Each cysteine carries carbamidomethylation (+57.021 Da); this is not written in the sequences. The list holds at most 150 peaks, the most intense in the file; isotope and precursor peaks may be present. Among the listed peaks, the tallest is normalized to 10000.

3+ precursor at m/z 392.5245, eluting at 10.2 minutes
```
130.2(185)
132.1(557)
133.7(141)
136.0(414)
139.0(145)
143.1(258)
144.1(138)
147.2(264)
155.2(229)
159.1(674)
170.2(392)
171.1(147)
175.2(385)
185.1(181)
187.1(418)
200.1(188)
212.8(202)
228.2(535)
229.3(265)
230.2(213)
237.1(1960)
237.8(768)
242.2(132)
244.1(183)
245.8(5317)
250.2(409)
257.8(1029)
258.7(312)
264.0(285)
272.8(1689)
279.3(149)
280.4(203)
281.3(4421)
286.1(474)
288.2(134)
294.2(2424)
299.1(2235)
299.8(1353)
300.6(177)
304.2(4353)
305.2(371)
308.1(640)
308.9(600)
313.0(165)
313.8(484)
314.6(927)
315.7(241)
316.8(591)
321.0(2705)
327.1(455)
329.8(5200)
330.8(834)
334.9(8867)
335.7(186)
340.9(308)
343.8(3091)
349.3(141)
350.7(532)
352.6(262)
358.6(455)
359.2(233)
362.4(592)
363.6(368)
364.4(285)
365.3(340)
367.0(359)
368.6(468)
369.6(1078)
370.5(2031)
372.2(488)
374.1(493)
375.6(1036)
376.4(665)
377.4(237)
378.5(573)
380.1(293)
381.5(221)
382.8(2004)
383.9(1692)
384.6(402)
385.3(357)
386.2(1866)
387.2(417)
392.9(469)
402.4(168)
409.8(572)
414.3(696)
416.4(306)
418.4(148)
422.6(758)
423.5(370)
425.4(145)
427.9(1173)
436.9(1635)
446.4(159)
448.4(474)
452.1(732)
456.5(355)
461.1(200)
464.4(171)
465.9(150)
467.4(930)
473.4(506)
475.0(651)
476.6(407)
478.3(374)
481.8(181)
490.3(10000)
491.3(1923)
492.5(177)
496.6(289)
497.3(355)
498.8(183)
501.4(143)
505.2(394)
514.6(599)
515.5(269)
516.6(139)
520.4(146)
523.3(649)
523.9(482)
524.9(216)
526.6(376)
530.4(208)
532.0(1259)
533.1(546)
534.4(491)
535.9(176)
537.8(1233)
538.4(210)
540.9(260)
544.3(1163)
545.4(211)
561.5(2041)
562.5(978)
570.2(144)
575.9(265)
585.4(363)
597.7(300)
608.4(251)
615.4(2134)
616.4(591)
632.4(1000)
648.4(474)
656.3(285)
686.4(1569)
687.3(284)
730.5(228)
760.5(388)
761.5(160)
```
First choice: TYHAAAAWER
Assignment confidence: almost certain
Close rivals: none close
Mods: none; Molecular formula: C53H74N16O15; Error: -0.2 ppm; Cleavages seen: 6 of 9; Protein: TRUD domain-containing protein (Tb10.389.1490, Q389B8); Neutral mass: 1174.552 Da
Matched peaks:
- imm W, 159.1
- y1, 175.2
- y3^2, 245.8
- b5^2, 272.8
- y4^2, 281.3
- y2, 304.2
- b7-H2O^2, 334.9
- b7^2, 343.8
- b8-H2O^2, 427.9
- b8^2, 436.9
- y3, 490.3
- y3 iso1, 491.3
- y9^2, 537.8
- b5, 544.3
- b5 iso1, 545.4
- y4, 561.5
- y4 iso1, 562.5
- b6, 615.4
- b6 iso1, 616.4
- y5, 632.4
- b7, 686.4
- b7 iso1, 687.3

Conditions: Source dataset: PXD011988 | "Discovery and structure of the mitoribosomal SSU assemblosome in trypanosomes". Organism of origin: Trypanosoma brucei brucei TREU927. Experimental condition: strain: TREU927; material: affinity-purified mitoribosomal small subunit assembly intermediate. The proteins had been digested by trypsin. The mass spectrometer used for acquisition was LTQ Orbitrap Elite. Fragment tolerance: 0.5 m/z.